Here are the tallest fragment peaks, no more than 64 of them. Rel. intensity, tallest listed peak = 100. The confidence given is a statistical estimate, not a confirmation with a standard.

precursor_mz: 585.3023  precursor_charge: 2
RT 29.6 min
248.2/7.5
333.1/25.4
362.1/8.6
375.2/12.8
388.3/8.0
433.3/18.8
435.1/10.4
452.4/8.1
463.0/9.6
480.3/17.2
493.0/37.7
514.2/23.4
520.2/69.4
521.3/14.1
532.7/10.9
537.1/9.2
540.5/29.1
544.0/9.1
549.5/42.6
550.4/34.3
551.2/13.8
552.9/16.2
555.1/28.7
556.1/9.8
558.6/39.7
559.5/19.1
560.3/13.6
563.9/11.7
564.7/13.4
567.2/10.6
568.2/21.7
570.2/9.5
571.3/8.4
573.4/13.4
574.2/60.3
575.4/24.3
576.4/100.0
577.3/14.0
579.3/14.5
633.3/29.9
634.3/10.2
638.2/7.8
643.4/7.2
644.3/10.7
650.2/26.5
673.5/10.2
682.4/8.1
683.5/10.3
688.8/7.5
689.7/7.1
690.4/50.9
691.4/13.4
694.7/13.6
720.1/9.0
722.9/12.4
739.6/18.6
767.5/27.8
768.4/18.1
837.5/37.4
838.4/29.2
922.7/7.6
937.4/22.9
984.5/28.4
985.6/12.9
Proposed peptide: ANFFGISANTK (confidence 0.99)
Mods: none
Elemental formula: C53H80N14O16
Measured neutral mass: 1168.590 Da
Ions assigned:
248.2	y2
333.1	b3
362.1	y3
433.3	y4
480.3	b4
493.0	y9²⁺
520.2	y5
521.3	y5 13C
537.1	b5
576.4	precursor-H2O²⁺
633.3	y6
634.3	y6 13C
690.4	y7
691.4	y7 13C
837.5	y8
984.5	y9
985.6	y9 13C

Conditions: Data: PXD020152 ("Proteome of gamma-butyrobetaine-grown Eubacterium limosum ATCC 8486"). Source species: Eubacterium limosum. Sample details: strain: ATCC 8486; genome: CP019962.1; material: cells; treatment: gamma-butyrobetaine as growth substrate; dose: 50 mM; medium: defined anaerobic low salt medium. Proteins were digested with trypsin. Which instrument? Orbitrap Fusion. Low-resolution MS/MS; allow 0.5 m/z on fragment masses.